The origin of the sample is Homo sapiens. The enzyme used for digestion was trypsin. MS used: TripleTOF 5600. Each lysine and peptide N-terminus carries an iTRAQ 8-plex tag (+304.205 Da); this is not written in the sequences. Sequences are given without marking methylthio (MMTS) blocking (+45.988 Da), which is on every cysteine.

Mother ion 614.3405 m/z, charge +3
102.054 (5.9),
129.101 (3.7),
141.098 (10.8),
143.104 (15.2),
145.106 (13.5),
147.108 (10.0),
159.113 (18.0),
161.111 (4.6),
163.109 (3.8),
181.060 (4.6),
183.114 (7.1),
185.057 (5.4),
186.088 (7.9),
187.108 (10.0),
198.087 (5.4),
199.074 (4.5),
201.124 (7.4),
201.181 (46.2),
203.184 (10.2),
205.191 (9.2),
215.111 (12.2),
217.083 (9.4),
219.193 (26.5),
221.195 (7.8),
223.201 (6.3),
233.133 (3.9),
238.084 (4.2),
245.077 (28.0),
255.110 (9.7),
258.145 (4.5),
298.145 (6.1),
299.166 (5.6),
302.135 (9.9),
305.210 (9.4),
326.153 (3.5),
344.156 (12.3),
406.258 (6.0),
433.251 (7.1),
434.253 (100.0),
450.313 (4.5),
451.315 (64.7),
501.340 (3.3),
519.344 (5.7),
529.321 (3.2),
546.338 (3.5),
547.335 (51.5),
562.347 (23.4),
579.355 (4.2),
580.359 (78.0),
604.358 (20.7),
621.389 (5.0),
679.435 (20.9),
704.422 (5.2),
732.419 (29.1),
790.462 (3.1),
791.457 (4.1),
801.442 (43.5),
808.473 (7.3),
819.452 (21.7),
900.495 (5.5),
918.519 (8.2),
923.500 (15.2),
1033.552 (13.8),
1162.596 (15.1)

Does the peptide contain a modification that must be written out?
Negative.

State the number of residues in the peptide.
11 residues.

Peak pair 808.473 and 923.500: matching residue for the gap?
Spacing 115.027 -> aspartate (D), residue mass 115.027.

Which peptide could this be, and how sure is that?
#1 EIGQSVDEVEK, probability 99%

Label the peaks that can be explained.
  102.05 imm. E
  159.11 int(SV-CO)
  186.09 int(GQ)
  187.11 int(SV)
  217.08 int(DE-CO)
  245.08 int(DE)
  302.14 int(SVD)
  406.26 a1
  434.25 b1
  451.32 y1
  519.34 a2
  529.32 b2-H2O
  547.34 b2
  562.35 y2-H2O
  580.36 y2
  604.36 b3
  679.44 y3
  704.42 a4
  732.42 b4
  790.46 y4-H2O
  791.46 y4-NH3
  801.44 b5-H2O
  808.47 y4
  819.45 b5
  900.50 b6-H2O
  918.52 b6
  923.50 y5
  1033.55 b7
  1162.60 b8

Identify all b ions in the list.
b1, b2, b3, b4, b5, b6, b7 and b8.